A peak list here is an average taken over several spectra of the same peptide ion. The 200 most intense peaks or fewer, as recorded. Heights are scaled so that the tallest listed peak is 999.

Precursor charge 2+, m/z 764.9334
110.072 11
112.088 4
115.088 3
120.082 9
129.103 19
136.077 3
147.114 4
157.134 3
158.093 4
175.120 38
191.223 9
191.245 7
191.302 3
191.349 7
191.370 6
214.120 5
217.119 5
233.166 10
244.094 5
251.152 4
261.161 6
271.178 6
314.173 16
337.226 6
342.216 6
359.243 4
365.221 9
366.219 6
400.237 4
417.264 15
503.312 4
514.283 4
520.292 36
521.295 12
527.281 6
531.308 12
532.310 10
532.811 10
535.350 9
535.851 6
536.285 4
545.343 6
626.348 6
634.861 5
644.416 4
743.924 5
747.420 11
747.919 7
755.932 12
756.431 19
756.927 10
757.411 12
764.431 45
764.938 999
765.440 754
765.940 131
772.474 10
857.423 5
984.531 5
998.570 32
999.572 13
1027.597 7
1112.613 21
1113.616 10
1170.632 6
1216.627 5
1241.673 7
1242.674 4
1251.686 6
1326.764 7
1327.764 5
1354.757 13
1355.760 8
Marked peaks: immonium R-NH3 at 112.088 | immonium F at 120.082 | y1-NH3 at 158.093 | y1 at 175.120 | a2 at 233.166 | b2 at 261.161 | y2-NH3 at 271.178 | y3-NH3 at 342.216 | y3 at 359.243 | b3-NH3 at 400.237 | b3 at 417.264 | a4 at 503.312 | b4-NH3 at 514.283 | b9-H2O²⁺ at 527.281 | b4 at 531.308 | b9²⁺ at 536.285 | y5 at 545.343 | y11-NH3²⁺ at 626.348 | y11²⁺ at 634.861 | y6 at 644.416 | parent-H2O²⁺ at 755.932 | parent-NH3²⁺ at 756.431 | parent-NH3²⁺ 13C at 756.927 | b6 at 757.411 | parent²⁺ at 764.938 | parent²⁺ 13C at 765.440 | parent²⁺ 13C2 at 765.940 | y7 at 772.474 | b8 at 984.531 | y9 at 998.570 | y9 13C at 999.572 | y10 at 1112.613 | y10 13C at 1113.616 | b10 at 1170.632 | b11 at 1241.673 | b11 13C at 1242.674 | y11-NH3 at 1251.686 | a12 at 1326.764 | a12 13C at 1327.764 | b12 at 1354.757 | b12 13C at 1355.760
Possible identities:
1) FLRNPEQVSVALR (prob. 0.99)
Mods: none | Formula: C68H113N21O19 | Calculated mass: 1527.8522 Da | Explained intensity: 88% | Backbone bonds with an ion: 10 of 12 | Source protein: HTH-type transcriptional regulator GntR (gntR, P0ACP5) | Residues: 25-37 | Protein's organism: Escherichia coli | Stretches of unproven order: F1-L2, P5-E6

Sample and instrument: Sample source (organism): Escherichia coli. Which fragmentation method? HCD.